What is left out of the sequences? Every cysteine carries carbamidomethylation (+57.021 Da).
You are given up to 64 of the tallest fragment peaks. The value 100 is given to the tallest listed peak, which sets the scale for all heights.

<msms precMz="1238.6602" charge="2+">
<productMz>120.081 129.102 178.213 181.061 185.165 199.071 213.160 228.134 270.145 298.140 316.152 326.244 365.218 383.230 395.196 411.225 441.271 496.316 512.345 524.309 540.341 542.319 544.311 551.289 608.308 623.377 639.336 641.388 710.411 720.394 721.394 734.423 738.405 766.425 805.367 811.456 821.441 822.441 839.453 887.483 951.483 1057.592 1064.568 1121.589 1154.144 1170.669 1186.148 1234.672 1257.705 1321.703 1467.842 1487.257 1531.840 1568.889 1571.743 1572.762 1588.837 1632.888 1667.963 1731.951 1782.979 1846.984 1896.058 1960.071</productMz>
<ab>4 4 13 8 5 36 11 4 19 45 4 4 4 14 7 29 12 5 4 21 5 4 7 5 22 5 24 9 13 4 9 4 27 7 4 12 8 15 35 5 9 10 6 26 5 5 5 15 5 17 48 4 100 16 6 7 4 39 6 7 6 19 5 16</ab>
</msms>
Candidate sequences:
1) [Acetyl]-DM[Oxidation]VLLDVTPLSLGIETLGGVM[Oxidation]TK (fairly high, 90%)
Mods: acetylation on the N-terminus, oxidation on M2 and oxidation on M21; Mass error: +8.3 ppm
Annotated peaks:
y1-H2O	129.102
internal-LGG	228.134
internal-DVT-H2O	298.140
internal-DVT	316.152
internal-VLL	326.244
y3	395.196
internal-VLLD	441.271
y6-CH4SO	544.311
y5	551.289
y6	608.308
y7	721.394
y15-CH4SO++	734.423
y15++	766.425
y8	822.441
y9-CH4SO	887.483
y9	951.483
y11-CH4SO	1057.592
y10	1064.568
y11	1121.589
y12-CH4SO	1170.669
y12	1234.672
y13-CH4SO	1257.705
y13	1321.703
y15-CH4SO	1467.842
y15	1531.840
y16-CH4SO	1568.889
y16	1632.888
y17-CH4SO	1667.963
y17	1731.951
y18-CH4SO	1782.979
y18	1846.984
y19-CH4SO	1896.058
y19	1960.071

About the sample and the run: Derived from Borreliella burgdorferi. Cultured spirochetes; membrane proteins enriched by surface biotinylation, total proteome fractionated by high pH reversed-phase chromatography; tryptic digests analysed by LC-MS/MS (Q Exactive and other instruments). Sample conditions: run type: fraction series; strain: B31-5A4; extract: total proteome, high pH reversed-phase fractionation; fraction: fraction 12.